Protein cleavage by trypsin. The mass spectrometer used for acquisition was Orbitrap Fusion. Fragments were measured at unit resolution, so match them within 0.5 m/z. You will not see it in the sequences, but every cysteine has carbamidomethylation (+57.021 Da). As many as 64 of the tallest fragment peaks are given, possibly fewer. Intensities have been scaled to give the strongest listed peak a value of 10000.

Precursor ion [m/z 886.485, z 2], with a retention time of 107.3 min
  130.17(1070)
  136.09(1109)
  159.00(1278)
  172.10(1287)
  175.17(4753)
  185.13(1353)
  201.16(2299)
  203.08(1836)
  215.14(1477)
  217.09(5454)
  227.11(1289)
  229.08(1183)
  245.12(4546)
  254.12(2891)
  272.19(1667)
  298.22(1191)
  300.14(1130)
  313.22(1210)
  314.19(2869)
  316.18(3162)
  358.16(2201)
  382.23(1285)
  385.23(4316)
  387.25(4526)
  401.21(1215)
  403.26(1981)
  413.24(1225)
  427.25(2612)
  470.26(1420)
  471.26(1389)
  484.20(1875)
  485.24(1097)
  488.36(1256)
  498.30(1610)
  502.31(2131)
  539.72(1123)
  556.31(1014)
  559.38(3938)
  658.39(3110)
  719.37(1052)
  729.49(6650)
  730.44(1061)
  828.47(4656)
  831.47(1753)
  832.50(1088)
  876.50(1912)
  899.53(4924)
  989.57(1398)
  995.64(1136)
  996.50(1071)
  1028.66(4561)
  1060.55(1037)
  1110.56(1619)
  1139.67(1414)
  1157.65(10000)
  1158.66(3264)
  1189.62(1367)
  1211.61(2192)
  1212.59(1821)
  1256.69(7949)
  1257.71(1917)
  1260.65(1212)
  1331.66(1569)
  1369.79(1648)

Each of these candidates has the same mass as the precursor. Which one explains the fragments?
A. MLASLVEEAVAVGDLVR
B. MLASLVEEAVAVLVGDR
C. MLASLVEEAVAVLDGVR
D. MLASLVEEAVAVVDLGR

Option A. Matched b and y fragment ions: 15 for A, 13 for B, 13 for C and 13 for D.

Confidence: confident, 99%
Explained peaks: {"y_1": 175.17, "a_2": 217.09, "b_2-H2O": 227.11, "b_2": 245.12, "b_3-H2O": 298.22, "b_3": 316.18, "b_4-H2O": 385.23, "y_3": 387.25, "b_4": 403.26, "a_5": 488.36, "b_5-H2O": 498.30, "y_4": 502.31, "y_5": 559.38, "y_6": 658.39, "y_7": 729.49, "y_7 13C": 730.44, "y_8": 828.47, "y_9": 899.53, "y_10": 1028.66, "y_11": 1157.65, "y_11 13C": 1158.66, "y_12": 1256.69, "y_12 13C": 1257.71, "y_13": 1369.79}